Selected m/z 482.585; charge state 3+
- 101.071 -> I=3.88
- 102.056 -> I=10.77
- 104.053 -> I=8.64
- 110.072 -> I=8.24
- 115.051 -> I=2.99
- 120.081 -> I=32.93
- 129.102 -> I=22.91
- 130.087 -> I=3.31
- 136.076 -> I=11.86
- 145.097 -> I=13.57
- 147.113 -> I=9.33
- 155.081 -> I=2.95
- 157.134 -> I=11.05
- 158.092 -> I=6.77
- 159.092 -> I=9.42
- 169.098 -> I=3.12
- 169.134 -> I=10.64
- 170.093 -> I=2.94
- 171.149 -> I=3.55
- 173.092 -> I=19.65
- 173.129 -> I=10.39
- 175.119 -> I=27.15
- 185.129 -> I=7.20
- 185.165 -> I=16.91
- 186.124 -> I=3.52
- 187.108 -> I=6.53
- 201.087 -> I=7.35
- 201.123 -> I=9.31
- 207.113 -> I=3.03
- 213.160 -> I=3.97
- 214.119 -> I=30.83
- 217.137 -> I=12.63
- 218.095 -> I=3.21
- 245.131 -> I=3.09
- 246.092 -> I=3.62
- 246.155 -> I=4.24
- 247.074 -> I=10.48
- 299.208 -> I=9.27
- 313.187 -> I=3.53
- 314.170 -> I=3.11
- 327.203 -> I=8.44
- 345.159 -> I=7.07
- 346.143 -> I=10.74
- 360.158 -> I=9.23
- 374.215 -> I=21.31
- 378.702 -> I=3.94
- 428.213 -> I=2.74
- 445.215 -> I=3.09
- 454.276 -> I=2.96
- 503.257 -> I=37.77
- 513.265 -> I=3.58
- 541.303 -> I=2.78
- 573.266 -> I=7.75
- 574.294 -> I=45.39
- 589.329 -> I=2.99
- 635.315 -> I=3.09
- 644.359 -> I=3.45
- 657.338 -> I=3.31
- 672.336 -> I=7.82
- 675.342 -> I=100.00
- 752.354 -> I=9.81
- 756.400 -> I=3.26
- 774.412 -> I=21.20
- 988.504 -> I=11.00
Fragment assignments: 175.119 = y1+, 246.155 = y2+, 374.215 = y3+, 503.257 = y4+, 574.294 = y5+, 675.342 = y6+, 774.412 = y7+, 988.504 = y9+, 115.051 = b2+, 214.119 = b3+, 327.203 = b4+, 573.266 = b6+, 672.336 = b7+, 158.092 = y1-NH3+, 657.338 = y6-H2O+, 756.400 = y7-H2O+, 378.702 = y7-H2O++, 186.124 = a3+, 299.208 = a4+, 145.097 = internal TA-CO, 155.081 = internal TA-H2O, 173.092 = internal TA, 173.129 = internal VT-CO, 185.165 = internal VI-CO, 201.087 = internal AE, 201.123 = internal VT, 213.160 = internal VI, 217.137 = internal IM-CO, 245.131 = internal IM, 247.074 = internal MD, 314.170 = internal DVV, 346.143 = internal MDV, 360.158 = internal IMD, 445.215 = internal MDVV, 101.071 = imm(Q), 102.056 = imm(E), 104.053 = imm(M)
Putative IDs:
1. GGVIMDVVTAEQAR (almost certain, 99%)
Molecular formula: C60H104N18O21S
Matched intensity: 73%
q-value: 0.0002
From protein: Pyridoxal 5'-phosphate synthase subunit PdxS (pdx1, Q0RNV1)
Protein positions: 35-48
Species: Frankia alni
Precursor neutral mass: 1444.733 Da

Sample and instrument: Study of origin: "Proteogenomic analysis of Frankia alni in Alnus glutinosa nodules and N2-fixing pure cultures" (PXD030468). The sample was obtained from Frankia alni. Conditions of this sample: strain: ACN14a. The digesting enzyme was trypsin. Spectra from Q Exactive HF.